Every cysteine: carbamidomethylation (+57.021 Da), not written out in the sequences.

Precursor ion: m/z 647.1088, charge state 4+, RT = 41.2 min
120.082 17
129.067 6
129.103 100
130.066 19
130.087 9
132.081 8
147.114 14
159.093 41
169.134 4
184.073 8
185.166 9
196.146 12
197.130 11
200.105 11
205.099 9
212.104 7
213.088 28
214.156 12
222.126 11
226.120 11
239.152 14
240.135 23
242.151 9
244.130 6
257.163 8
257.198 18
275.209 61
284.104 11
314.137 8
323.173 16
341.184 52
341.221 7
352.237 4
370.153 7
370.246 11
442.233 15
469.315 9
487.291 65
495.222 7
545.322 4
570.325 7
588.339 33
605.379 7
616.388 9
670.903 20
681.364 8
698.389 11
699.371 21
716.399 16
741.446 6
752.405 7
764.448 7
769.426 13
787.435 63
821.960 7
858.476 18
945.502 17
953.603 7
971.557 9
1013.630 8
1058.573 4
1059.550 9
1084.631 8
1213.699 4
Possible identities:
* KQIVFLQRPVMWNSAAQTPDKK	0.99
Molecular formula: C117H189N33O31S | Calculated mass: 2584.3948 Da | Intensity explained: 80% | Cleavages seen: 16 of 21 | Taxon: Homo sapiens | Measured neutral mass: 2584.406 Da
Ion assignments:
129.103	y1-H2O
487.291	y4
787.435	y7
275.209	y2
341.184	internal PDK
159.093	immonium W
588.339	y5
213.088	internal PD
240.135	b2-NH3
699.371	y6-NH3
670.903	b11++
257.198	y2-H2O
858.476	y8
945.502	y9
120.082	immonium F
716.399	y6
442.233	internal TPDK
147.114	y1
239.152	b2-H2O
769.426	y7-H2O
214.156	internal QI-CO
370.246	b3
698.389	y6-H2O
197.130	internal PV
200.105	internal AQ
130.087	y1-NH3
1059.550	y10
616.388	b5
242.151	internal QI
469.315	b4
257.163	b2
314.137	internal TPD
1013.630	b8
570.325	y5-H2O
341.221	internal QIV
605.379	b10++
244.130	internal DK
545.322	internal FLQR
169.134	internal PV-CO
352.237	b3-H2O

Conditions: The sample material stems from Homo sapiens. Method used for fragmentation: HCD.